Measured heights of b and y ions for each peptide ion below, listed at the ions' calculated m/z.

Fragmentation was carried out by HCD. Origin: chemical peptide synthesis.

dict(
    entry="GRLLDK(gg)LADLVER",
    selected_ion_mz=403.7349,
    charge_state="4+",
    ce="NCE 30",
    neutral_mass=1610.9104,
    ions=[(175.119, 160, "y1"), (202.119, 20, "y3^2+"), (214.130, 20, "b2"), (304.162, 270, "y2"), (327.214, 30, "b3"), (399.235, 30, "b6^2+"), (403.230, 999, "y3"), (440.298, 40, "b4"), (455.777, 20, "b7^2+"), (491.296, 10, "b8^2+"), (516.314, 50, "y4"), (548.809, 20, "b9^2+"), (555.325, 70, "b5"), (631.341, 50, "y5"), (702.378, 20, "y6"), (797.463, 30, "b6"), (815.462, 20, "y7"), (910.547, 10, "b7"), (1096.611, 10, "b9")]
)

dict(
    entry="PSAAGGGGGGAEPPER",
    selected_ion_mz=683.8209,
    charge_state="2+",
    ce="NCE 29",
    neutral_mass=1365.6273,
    ions=[(175.119, 70, "y1"), (185.092, 170, "b2"), (256.129, 390, "b3"), (327.166, 320, "b4"), (384.188, 60, "b5"), (401.214, 70, "y3"), (441.209, 60, "b6"), (498.267, 999, "y4"), (520.741, 60, "y12^2+"), (555.252, 20, "b8"), (556.260, 70, "y13^2+"), (591.779, 100, "y14^2+"), (627.310, 110, "y5"), (635.295, 50, "y15^2+"), (669.295, 20, "b10"), (698.347, 20, "y6"), (740.332, 30, "b11"), (755.368, 110, "y7"), (812.390, 140, "y8"), (869.375, 539, "b12"), (926.433, 240, "y10"), (966.428, 20, "b13"), (983.454, 360, "y11"), (1040.476, 899, "y12"), (1111.513, 430, "y13"), (1182.550, 230, "y14"), (1192.523, 30, "b15"), (1269.582, 180, "y15")]
)

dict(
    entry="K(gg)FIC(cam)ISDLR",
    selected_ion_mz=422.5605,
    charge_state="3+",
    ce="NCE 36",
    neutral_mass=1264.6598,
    ions=[(175.119, 350, "y1"), (288.203, 999, "y2"), (390.214, 200, "b2"), (403.230, 100, "y3"), (490.262, 380, "y4"), (503.298, 280, "b3"), (603.346, 140, "y5"), (663.328, 90, "b4"), (763.377, 170, "y6")]
)

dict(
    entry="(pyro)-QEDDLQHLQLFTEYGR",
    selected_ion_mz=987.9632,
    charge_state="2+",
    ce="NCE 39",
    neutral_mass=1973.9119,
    ions=[(175.119, 250, "y1"), (232.140, 130, "y2"), (241.082, 260, "b2"), (356.109, 290, "b3"), (395.204, 430, "y3"), (471.136, 999, "b4"), (524.246, 120, "y4"), (584.220, 190, "b5"), (625.294, 240, "y5"), (632.328, 60, "y10^2+"), (712.278, 20, "b6"), (772.362, 350, "y6"), (849.337, 230, "b7"), (885.446, 370, "y7"), (962.421, 100, "b8"), (1013.505, 619, "y8"), (1090.480, 110, "b9"), (1126.589, 619, "y9"), (1203.564, 40, "b10"), (1263.648, 370, "y10"), (1350.632, 20, "b11"), (1391.707, 90, "y11")]
)

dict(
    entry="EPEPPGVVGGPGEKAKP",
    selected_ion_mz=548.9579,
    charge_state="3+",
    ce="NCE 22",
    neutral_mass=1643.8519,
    ions=[(116.071, 50, "y1"), (227.103, 70, "b2"), (356.145, 10, "b3"), (363.711, 10, "y7^2+"), (392.222, 20, "y8^2+"), (420.732, 120, "y9^2+"), (470.267, 280, "y10^2+"), (519.801, 40, "y11^2+"), (548.311, 110, "y12^2+"), (596.838, 380, "y13^2+"), (645.364, 999, "y14^2+"), (709.886, 160, "y15^2+"), (765.402, 20, "b16^2+"), (840.457, 10, "y9")]
)

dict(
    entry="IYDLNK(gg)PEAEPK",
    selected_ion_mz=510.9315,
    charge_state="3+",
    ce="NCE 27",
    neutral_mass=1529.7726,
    ions=[(147.113, 40, "y1"), (244.166, 360, "y2"), (277.155, 110, "b2"), (335.674, 190, "y6^2+"), (373.208, 30, "y3"), (392.182, 140, "b3"), (431.227, 50, "b6^2+"), (444.245, 80, "y4"), (456.743, 90, "y7^2+"), (505.266, 50, "b4"), (513.764, 130, "y8^2+"), (570.306, 130, "y9^2+"), (573.288, 60, "y5"), (619.309, 90, "b5"), (627.820, 290, "y10^2+"), (670.341, 999, "y6"), (709.352, 470, "y11^2+"), (861.446, 30, "b6"), (912.479, 110, "y7"), (1026.521, 90, "y8")]
)